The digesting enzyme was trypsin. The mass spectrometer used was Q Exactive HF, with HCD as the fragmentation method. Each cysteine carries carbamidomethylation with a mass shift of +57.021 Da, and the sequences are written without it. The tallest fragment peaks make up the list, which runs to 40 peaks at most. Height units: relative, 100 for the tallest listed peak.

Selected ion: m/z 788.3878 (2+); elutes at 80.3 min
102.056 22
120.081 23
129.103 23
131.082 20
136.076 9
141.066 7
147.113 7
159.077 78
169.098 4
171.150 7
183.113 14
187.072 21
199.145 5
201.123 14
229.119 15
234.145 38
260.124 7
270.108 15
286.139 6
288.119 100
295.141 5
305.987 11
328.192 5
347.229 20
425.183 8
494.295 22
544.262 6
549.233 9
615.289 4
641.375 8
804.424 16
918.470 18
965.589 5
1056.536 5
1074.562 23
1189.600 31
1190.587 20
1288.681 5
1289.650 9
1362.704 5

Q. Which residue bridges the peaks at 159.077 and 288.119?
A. The observed gap, 129.042, agrees with the residue mass of glutamate (E), 129.043.

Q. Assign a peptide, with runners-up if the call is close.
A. {"TGEVDGVNYFFISK": "99%"}

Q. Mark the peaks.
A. 147.113 = y1, 234.145 = y2, 347.229 = y3, 494.295 = y4, 641.375 = y5, 804.424 = y6, 918.470 = y7, 1074.562 = y9, 1189.600 = y10, 159.077 = b2, 288.119 = b3, 129.103 = y1-H2O, 1056.536 = y9-H2O, 141.066 = b2-H2O, 270.108 = b3-H2O, 131.082 = a2, 260.124 = a3, 183.113 = int(IS-H2O), 187.072 = int(GE), 201.123 = int(IS), 229.119 = int(EV), 286.139 = int(GEV), 425.183 = int(NYF), 102.056 = Imm-E, 120.081 = Imm-F, 136.076 = Imm-Y

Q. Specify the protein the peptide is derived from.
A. Guanylate kinase (gmk, Q182S8), residues 46 to 59.

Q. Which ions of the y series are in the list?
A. y1, y2, y3, y4, y5, y6, y7, y9 and y10.

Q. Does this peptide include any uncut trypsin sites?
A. No site was missed.

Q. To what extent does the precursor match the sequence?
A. The calculated m/z comes out at 788.3881, for an error of -0.4 ppm.